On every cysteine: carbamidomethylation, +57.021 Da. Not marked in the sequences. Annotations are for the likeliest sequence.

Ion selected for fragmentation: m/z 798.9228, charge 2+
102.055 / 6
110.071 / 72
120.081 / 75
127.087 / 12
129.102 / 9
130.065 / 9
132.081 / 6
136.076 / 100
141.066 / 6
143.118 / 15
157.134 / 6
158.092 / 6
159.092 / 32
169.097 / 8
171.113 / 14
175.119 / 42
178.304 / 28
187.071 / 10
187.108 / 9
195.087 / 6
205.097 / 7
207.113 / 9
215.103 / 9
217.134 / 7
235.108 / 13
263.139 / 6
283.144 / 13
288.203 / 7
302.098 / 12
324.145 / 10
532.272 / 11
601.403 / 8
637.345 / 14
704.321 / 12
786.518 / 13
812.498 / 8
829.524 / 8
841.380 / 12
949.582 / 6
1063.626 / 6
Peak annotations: none
Sequence: none found

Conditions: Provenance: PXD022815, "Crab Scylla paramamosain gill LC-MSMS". This one is from Scylla paramamosain. Peptides were generated by digestion with trypsin. The instrument was Orbitrap Fusion Lumos, and the fragmentation method was HCD.